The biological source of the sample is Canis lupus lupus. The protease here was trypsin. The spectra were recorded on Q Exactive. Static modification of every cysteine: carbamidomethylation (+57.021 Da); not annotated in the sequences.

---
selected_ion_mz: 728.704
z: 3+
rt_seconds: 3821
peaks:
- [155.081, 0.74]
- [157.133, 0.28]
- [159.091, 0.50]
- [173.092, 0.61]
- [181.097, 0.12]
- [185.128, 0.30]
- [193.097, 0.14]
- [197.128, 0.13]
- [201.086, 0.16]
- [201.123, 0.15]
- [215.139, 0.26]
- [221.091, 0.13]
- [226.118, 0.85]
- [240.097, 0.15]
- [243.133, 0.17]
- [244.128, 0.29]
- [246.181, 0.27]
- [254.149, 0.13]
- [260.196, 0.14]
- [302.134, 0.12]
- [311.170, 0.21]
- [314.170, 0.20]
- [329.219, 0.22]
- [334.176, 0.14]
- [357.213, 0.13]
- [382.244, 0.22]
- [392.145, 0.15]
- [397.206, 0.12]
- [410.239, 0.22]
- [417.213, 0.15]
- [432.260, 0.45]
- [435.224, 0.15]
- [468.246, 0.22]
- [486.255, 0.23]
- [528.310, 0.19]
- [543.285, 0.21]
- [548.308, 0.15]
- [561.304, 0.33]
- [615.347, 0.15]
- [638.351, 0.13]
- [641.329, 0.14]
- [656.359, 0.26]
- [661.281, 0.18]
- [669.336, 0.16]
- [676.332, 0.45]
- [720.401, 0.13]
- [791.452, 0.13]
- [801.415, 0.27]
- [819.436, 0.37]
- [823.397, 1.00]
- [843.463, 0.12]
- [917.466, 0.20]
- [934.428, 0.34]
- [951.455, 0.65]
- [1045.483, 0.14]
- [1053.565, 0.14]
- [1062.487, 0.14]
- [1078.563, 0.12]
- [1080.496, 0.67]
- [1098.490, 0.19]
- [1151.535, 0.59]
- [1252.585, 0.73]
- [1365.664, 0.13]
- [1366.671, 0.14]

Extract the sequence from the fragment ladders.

Precursor m/z 728.704 at 3+ works out to 2183.090 Da neutral mass.

y series, C-terminal end first, starting from the mass of water plus a proton (19.018):
y2 246.181: +227.163 = a gap consistent with K + V
y3 432.260: +186.079 = W
y4 561.304: +129.044 = E
y5 676.332: +115.028 = D
y6 823.397: +147.065 = F
y7 951.455: +128.058 = Q
y8 1080.496: +129.041 = E
y9 1151.535: +71.039 = A
y10 1252.585: +101.050 = T
y11 1365.664: +113.079 = L/I
Last y -> MH+ (whole peptide): 818.43 = an open gap

From a start of one proton (1.007), the b ions read from the N-terminal end:
b2 173.092: +172.085 = a gap consistent with A + T
b3 244.128: +71.036 = A
b4 357.213: +113.085 = L/I
b5 486.255: +129.042 = E
b7 656.359: +170.104 = a gap consistent with A + V, or G + L/I

From b 656.359, y 1365.664 and the neutral mass: 163.08 = Y

Together the steps give [gap 172.085]ALE[gap 170.104]YLTAEQFDEW[gap 227.163], with each open stretch written as its mass. L is written for L/I.

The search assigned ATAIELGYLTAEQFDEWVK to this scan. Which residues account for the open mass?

- AT: calculated 172.085, observed 172.085
- LG: calculated 170.106, observed 170.104
- VK: calculated 227.163, observed 227.163
Whole peptide: calculated 2183.079 Da, measured 2183.090.

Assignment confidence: confident
Annotated peaks:
155.081	b2-H2O
157.133	internal AI-CO
159.091	Imm-W
173.092	b2
185.128	internal AI
193.097	internal GY-CO
197.128	internal LT-H2O
201.086	internal AE
215.139	internal LT
221.091	internal GY
226.118	b3-H2O
243.133	internal IE
244.128	b3
246.181	y2
302.134	internal TAE
314.170	internal AIE
329.219	a4
334.176	internal LGY
357.213	b4
392.145	internal FDE
432.260	y3
435.224	internal GYLT
468.246	b5-H2O
486.255	b5
561.304	y4
638.351	b7-H2O
656.359	b7
676.332	y5
801.415	b8-H2O
823.397	y6
934.428	y7-NH3
951.455	y7
1062.487	y8-H2O
1080.496	y8
1151.535	y9
1252.585	y10
1365.664	y11
1366.671	y11 isotope